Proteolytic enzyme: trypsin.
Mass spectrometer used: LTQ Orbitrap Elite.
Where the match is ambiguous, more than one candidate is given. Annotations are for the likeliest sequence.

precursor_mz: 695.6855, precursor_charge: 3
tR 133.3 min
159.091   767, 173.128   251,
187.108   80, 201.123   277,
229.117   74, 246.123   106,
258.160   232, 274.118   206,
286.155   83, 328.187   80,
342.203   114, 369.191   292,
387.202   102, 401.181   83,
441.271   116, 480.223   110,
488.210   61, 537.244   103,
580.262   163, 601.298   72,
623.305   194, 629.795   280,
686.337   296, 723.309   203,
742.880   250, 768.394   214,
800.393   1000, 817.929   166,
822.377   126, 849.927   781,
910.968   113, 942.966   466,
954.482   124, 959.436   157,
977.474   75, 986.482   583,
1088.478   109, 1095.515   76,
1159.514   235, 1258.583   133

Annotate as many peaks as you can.
imm. W = 159.091, a2 = 173.128, b2 = 201.123, internal DL = 229.117, internal SW-CO = 246.123, internal WV-CO = 258.160, internal SW = 274.118, internal WV = 286.155, internal VDL = 328.187, internal DLL = 342.203, b3-H2O = 369.191, b3 = 387.202, internal WVD = 401.181, internal VDLL = 441.271, y8++ = 480.223, internal SWVD = 488.210, y4 = 537.244, y10++ = 580.262, b5 = 601.298, y11++ = 629.795, y12++ = 686.337, y6 = 723.309, y13++ = 742.880, y14-CH4SO++ = 768.394, y14++ = 800.393, y15-CH4SO++ = 817.929, y7 = 822.377, y15++ = 849.927, y16-CH4SO++ = 910.968, y16++ = 942.966, y17-CH4SO++ = 954.482, y8 = 959.436, y17-H2O++ = 977.474, y17++ = 986.482, y9 = 1088.478, y10-CH4SO = 1095.515, y10 = 1159.514, y11 = 1258.583

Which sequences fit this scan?
1. ISWVDLLVAEHVADM[Oxidation]TNR (prob. 0.99)